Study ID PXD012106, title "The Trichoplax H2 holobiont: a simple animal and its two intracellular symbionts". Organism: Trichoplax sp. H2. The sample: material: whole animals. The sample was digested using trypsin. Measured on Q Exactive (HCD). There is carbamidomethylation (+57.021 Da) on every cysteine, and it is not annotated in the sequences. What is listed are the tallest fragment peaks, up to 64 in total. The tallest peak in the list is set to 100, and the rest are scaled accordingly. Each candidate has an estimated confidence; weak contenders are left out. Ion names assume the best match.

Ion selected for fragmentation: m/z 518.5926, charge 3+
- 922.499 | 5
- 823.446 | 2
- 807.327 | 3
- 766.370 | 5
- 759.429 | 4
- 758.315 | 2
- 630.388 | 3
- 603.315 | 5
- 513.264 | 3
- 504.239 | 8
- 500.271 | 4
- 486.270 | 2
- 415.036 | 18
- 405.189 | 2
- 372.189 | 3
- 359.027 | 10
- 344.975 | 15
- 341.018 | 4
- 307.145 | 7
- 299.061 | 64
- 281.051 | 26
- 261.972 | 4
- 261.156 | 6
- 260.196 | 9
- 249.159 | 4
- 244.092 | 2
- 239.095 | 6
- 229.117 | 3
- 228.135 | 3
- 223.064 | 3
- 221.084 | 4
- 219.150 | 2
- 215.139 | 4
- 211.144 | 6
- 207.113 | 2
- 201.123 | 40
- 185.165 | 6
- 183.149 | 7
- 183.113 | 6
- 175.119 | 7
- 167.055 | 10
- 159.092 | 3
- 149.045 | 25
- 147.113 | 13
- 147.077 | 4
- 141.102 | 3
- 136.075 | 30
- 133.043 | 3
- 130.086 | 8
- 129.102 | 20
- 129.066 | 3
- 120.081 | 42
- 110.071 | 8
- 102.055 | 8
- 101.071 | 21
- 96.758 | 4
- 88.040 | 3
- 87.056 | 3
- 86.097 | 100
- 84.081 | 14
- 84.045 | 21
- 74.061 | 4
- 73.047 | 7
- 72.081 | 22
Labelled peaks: 86.097 is imm(L/I) | 120.081 is imm(F) | 136.075 is imm(Y) | 72.081 is imm(V) | 101.071 is imm(Q) | 84.045 is imm(E-H2O) | 129.102 is y1-H2O | 84.081 is imm(K-NH3) | 147.113 is y1 | 504.239 is y4 | 130.086 is y1-NH3 | 102.055 is imm(E) | 261.156 is y2 | 603.315 is y5 | 766.370 is y6 | 74.061 is y1++ | 147.077 is a2 | 513.264 is b5 | 372.189 is y3-H2O | 87.056 is imm(N) | 486.270 is internal QPLF
Ranking: {"SSQPLFQYVNENK": "firm, 99%"}
Precursor mass error: +2.4 ppm | Share of listed intensity explained: 49% | Bonds covered: 6 of 12 | From protein: Uridylate-specific endoribonuclease (TRIADDRAFT_37961, B3S1B2) | Observed mass: 1552.756 Da